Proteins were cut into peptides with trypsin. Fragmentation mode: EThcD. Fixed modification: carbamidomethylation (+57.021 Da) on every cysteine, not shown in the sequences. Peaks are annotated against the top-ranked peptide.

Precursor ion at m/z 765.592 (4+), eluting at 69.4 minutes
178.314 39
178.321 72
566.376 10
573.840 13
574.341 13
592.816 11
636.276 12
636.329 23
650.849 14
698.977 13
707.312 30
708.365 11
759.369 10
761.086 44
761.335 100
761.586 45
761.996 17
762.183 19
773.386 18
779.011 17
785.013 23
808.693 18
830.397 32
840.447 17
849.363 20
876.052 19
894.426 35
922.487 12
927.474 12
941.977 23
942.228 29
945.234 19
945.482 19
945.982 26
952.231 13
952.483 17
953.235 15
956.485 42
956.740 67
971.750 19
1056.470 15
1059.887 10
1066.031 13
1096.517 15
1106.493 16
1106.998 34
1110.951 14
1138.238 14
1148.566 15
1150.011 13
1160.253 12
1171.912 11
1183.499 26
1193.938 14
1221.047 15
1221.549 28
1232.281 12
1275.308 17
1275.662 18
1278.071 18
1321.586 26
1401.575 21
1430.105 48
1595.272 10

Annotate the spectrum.
636.276 y6; 707.312 y7; 849.363 z9; 1110.951 z21^2; 761.335 b20^3; 785.013 b21^3; 808.693 b22^3; 971.750 b27^3; 566.376 c5; 840.447 c7; 927.474 c8; 592.816 c11^2; 636.329 c12^2; 830.397 c15^2; 894.426 c16^2; 1106.493 c19^2; 1150.011 c20^2; 1221.047 c22^2; 1278.071 c23^2; 1321.586 c24^2; 1430.105 c26^2; 761.086 parent-H2O^4; 1106.998 c19^2+i; 1221.549 c22^2+i

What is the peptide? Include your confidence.
- KGLHINCSGLSSSWDQCYTSAANSCGAK	very high

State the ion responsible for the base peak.
mz=761.335; ion=b20^3; description=the first 20 residues (KGLHINCSGLSSSWDQCYTS), charge 3+

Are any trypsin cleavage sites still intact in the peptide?
Total missed: 1 (after K1).